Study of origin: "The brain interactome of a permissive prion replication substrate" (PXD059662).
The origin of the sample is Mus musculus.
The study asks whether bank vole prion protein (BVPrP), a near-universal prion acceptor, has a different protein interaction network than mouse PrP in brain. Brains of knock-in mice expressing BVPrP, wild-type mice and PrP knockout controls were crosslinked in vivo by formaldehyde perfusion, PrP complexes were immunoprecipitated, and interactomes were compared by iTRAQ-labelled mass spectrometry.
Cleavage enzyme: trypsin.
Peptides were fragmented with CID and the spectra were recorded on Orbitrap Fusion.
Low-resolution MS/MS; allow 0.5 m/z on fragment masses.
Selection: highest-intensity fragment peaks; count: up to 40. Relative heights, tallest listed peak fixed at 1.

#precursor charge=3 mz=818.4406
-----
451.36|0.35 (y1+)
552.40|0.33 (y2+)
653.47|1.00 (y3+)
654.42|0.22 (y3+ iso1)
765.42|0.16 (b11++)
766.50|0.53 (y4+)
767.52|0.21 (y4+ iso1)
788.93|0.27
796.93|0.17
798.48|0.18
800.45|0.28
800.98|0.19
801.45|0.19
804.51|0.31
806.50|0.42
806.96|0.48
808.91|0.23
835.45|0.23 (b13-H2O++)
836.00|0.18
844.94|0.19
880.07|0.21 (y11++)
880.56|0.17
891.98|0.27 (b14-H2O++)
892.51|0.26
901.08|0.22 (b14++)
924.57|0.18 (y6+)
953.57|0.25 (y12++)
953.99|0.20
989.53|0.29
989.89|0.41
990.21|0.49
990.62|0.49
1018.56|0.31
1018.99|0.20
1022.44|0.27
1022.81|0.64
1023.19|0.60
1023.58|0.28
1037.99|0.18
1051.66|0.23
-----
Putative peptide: EAFSLFDK[+304.2054]DGDGTITTK[+304.2054]
Certainty: 0.85
Competing matches: nothing close
Modifications: an iTRAQ 8-plex tag on K8 and an iTRAQ 8-plex tag on K17 | Chemical formula: C95[13C]14H173N25[15N]2O36 | Share of listed intensity explained: 34% | Observed mass: 2452.300 Da | Order not fixed by the main ion series: E1-L5, D7-D11, G12-T13